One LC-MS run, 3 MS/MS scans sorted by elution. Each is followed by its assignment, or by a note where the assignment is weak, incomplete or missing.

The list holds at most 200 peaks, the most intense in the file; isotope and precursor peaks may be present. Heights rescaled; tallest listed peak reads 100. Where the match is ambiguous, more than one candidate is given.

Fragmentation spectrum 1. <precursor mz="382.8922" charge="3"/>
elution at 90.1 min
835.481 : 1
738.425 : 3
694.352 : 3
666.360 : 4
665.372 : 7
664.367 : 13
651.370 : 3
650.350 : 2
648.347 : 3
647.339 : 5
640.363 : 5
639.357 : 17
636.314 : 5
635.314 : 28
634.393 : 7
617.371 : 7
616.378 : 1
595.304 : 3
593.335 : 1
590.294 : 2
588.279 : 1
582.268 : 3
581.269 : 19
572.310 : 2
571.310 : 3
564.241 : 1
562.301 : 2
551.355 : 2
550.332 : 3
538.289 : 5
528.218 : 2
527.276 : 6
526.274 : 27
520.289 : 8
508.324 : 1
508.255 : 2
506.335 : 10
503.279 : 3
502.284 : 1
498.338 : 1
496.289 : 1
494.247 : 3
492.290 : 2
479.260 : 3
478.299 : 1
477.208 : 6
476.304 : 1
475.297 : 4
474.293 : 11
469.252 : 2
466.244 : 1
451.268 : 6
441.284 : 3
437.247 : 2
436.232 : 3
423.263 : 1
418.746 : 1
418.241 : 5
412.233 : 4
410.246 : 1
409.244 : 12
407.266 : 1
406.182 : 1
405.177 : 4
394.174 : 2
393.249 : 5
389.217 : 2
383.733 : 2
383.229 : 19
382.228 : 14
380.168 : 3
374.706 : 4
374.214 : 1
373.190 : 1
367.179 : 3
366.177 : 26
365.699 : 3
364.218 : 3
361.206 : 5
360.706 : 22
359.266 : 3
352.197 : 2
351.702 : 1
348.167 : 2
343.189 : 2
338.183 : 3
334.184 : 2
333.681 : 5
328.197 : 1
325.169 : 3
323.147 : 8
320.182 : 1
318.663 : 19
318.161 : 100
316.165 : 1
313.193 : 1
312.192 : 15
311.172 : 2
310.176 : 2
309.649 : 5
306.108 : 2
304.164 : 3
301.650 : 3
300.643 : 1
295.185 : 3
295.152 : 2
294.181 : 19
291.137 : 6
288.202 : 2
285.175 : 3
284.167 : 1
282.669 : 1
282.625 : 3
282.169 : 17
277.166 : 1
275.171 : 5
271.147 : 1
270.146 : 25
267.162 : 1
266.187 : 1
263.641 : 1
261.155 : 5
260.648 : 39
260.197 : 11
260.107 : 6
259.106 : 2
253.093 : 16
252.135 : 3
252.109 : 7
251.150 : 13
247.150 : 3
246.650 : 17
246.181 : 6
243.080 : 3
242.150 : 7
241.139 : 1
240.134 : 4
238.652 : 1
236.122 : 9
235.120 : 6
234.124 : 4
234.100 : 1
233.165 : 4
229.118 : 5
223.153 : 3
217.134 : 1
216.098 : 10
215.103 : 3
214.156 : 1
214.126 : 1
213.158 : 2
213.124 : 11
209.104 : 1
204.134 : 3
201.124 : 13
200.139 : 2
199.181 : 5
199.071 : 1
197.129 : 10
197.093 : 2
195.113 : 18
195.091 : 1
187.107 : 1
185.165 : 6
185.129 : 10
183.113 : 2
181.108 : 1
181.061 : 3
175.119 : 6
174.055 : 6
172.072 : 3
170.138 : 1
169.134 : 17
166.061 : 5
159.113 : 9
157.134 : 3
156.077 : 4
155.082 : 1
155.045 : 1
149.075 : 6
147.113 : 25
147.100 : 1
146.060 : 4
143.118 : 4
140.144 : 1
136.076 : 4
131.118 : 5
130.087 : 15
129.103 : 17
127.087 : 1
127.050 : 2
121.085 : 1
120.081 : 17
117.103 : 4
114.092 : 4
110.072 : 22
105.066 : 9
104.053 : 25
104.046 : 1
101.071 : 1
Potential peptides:
1) [Delta:H(2)C(2)]-VSVPVIGGHAGK - very likely, 85%
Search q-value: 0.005
Peak assignments:
y1 +K 147.11
y2 +G 204.13
y3 +A 275.17
y4 +H 412.23
y5 +G 469.25
y6 +G 526.27
y6^2+ 263.64
y7 +I 639.36
y7^2+ 320.18
y8 +V 738.43
y9 +P 835.48
y9^2+ 418.24
b2 +[Delta:H(2)C(2)]-VS 213.12
b3 +V 312.19
b4 +P 409.24
y1-18 129.10
y1-17 130.09
y2-17 187.11
y11-18^2+ 502.28
b2-18 195.11
b3-18 294.18
a2 185.13
GGH internal 252.11
GGHA internal 323.15
SVPV internal 383.23
imm H 110.07
b2 M+1 214.13
b3-18 M+1 295.19
b3 M+1 313.19
b4 M+1 410.25
y9^2+ M+1 418.75
y6 M+1 527.28
y7 M+1 640.36

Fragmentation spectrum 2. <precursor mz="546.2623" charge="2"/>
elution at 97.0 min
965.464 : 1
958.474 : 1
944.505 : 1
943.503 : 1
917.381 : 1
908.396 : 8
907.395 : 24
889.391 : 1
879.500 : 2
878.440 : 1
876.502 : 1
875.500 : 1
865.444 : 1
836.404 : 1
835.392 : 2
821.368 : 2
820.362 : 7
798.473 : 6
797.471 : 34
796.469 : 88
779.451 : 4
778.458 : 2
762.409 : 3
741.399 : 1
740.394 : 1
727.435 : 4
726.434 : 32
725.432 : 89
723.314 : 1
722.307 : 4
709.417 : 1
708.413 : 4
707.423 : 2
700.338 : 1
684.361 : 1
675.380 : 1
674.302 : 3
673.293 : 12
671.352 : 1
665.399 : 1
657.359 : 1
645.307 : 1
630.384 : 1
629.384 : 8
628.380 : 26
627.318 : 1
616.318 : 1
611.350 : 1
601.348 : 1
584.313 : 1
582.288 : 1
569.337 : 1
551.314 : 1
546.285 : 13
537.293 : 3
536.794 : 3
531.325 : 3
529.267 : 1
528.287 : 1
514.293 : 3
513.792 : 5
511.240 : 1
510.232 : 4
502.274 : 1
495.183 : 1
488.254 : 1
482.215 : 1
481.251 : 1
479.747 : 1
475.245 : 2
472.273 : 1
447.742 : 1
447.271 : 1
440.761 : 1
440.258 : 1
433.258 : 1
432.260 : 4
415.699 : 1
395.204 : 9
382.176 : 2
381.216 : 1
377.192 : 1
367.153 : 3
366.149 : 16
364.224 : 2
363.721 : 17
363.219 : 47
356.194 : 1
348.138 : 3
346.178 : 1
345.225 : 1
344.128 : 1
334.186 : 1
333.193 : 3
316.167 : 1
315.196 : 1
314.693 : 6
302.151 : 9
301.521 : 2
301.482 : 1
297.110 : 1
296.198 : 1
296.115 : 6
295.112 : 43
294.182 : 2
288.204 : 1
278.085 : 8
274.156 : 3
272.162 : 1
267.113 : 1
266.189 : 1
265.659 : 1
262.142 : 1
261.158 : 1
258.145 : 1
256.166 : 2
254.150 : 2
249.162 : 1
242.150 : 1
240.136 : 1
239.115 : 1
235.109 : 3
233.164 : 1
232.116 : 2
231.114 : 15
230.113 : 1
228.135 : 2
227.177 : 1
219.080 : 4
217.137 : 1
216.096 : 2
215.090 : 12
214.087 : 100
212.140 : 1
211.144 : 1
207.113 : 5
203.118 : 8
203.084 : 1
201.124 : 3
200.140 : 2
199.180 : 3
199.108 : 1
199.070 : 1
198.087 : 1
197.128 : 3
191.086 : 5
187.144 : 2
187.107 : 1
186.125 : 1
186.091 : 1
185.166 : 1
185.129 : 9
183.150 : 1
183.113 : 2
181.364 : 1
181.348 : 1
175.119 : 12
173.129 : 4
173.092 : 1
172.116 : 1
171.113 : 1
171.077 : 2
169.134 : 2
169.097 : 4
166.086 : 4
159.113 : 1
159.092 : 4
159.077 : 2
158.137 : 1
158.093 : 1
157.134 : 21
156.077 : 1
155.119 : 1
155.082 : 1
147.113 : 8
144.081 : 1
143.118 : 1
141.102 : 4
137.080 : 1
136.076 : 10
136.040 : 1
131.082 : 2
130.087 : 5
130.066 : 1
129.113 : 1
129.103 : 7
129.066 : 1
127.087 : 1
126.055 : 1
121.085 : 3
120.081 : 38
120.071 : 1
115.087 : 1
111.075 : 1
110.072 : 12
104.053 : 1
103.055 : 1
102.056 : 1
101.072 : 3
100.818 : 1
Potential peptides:
1) ALSFYDGYR - very likely, 90%
Molecular formula: C51H70N12O15
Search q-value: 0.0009
Peak assignments:
y1 +R 175.12
y3 +GY 395.20
y4 +D 510.23
y5 +Y 673.29
y6 +F 820.36
y7 +S 907.40
b2 +AL 185.13
b3 +S 272.16
b5 +FY 582.29
y1-17 158.09
y3-18 377.19
y7-18 889.39
b3-18 254.15
a2 157.13
imm F 120.08
imm R 129.11
imm Y 136.08
imm F M+1 121.09
imm Y M+1 137.08
a2 M+1 158.14
y4 M+1 511.24
y5 M+1 674.30
y6 M+1 821.37
y7 M+1 908.40

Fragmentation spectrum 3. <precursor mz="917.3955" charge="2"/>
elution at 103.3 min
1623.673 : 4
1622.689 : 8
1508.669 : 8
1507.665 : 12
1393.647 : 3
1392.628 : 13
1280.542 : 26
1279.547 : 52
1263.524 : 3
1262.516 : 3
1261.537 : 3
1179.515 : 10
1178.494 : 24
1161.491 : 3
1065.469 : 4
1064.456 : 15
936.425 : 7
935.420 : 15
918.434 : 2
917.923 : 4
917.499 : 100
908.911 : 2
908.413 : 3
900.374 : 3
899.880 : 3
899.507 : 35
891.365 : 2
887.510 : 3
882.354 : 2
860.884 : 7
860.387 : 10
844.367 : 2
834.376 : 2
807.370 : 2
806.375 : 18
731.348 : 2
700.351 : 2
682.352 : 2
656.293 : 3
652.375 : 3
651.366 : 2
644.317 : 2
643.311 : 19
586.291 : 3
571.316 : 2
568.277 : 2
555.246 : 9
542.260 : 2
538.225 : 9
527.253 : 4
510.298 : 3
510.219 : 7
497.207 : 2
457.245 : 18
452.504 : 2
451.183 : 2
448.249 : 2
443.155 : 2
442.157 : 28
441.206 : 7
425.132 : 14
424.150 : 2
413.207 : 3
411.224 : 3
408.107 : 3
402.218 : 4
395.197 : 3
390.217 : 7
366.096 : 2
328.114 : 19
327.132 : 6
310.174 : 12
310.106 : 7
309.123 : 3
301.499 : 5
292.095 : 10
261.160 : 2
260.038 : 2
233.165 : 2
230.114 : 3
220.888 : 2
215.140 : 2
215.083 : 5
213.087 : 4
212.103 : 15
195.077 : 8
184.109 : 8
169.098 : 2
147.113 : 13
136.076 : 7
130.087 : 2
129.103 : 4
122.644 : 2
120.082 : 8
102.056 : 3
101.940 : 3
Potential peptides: not identified

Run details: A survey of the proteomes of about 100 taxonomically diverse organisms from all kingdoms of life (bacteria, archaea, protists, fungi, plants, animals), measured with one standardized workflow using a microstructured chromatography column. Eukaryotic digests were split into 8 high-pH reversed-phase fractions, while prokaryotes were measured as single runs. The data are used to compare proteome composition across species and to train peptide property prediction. Recorded for this sample: organism: Gallus gallus; fraction: high-pH fraction 7. Digestion was done with trypsin. Mass spectrometer Q Exactive, fragmentation HCD.